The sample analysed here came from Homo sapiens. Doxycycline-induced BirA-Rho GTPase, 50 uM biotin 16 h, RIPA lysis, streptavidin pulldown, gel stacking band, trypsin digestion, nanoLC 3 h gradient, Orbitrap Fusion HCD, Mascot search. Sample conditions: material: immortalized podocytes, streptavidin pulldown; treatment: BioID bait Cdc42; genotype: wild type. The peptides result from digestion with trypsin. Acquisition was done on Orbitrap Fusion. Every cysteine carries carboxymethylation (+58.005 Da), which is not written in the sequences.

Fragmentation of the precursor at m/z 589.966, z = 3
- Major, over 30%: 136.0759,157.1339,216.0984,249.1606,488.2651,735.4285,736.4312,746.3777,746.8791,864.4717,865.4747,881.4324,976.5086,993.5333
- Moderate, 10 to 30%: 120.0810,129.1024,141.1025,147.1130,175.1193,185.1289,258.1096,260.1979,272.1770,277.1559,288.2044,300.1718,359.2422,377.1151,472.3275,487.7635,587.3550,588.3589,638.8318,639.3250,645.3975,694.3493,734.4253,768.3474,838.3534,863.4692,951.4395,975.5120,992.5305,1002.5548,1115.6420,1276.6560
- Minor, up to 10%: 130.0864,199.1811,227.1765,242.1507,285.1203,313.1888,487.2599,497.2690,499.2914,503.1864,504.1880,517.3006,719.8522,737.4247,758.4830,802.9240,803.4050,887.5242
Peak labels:
* 129.1024 = y1-H2O
* 130.0864 = y1-NH3
* 136.0759 = immonium Y
* 147.1130 = y1
* 249.1606 = a2
* 260.1979 = y2
* 277.1559 = b2
* 377.1151 = internal-SQC
* 499.2914 = y4-H2O
* 517.3006 = y4
* 638.8318 = y10++
* 645.3975 = y5
* 694.3493 = y11-NH3++
* 746.3777 = y12++
* 746.8791 = y12++ M+1
* 758.4830 = y6
* 802.9240 = y13++
* 887.5242 = y7
* 1002.5548 = y8
* 1115.6420 = y9
* 1276.6560 = y10
Putative peptide: YISQCIDEIKQELK
Confidence: very strong
Alternatives: none in contention
Chemical formula: C77H126N18O27S; Explained intensity: 36%; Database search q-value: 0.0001; Source protein: AP-3 complex subunit delta-1 (AP3D1, O14617); Observed mass: 1766.876 Da